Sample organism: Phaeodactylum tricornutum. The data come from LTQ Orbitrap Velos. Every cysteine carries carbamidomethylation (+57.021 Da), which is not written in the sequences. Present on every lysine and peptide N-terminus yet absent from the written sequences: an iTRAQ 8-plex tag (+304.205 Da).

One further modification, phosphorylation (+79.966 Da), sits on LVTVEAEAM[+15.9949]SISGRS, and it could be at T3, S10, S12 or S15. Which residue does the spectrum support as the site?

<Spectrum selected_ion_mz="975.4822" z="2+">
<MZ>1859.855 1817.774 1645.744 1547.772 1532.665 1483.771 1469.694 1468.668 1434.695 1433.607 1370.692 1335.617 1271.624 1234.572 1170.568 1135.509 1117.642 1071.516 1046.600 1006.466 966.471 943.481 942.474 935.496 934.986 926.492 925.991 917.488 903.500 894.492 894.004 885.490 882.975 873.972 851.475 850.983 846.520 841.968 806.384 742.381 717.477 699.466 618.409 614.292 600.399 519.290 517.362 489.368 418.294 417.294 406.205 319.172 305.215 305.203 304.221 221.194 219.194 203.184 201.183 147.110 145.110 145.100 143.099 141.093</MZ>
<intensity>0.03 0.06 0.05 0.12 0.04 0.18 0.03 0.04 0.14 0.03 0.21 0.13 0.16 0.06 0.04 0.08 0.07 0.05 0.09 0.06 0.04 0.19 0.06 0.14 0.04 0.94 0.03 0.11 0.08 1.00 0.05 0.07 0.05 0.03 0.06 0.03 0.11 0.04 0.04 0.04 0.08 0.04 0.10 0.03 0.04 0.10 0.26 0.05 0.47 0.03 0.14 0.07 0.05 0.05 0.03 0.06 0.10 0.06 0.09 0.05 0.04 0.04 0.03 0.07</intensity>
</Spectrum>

A fit to y4 at 406.205 and y5 at 519.290 is obtained with S10 and not with S12. y3 at 319.172, y4 at 406.205 and y5 at 519.290: consistent with S10, not with S15. Take b3 at 618.409, b5 at 846.520 and b7 at 1046.600: this evidence fits S10 and not T3. The answer is S10, corresponding to LVTVEAEAM[+15.9949]S[+79.9663]ISGRS.

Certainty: 98%
Peak assignments:
y3	319.17
y4	406.21
y5	519.29
y13	1433.61
y14	1532.67
b1	418.29
b2	517.36
b3	618.41
b4	717.48
b5	846.52
b7	1046.60
b8	1117.64
y8-H3PO4	806.38
y10-H3PO4	1006.47
y11-H3PO4	1135.51
y12-H3PO4	1234.57
y13-H3PO4	1335.62
y14-H3PO4	1434.70
y14-CH4SO	1468.67
b3-H2O	600.40
b4-H2O	699.47
b14-H3PO4++	873.97
a2	489.37
prec-H3PO4++	926.49
prec-CH4SO++	943.48
prec-H2O++	966.47
whole tag	305.22
y14-CH4SO M+1	1469.69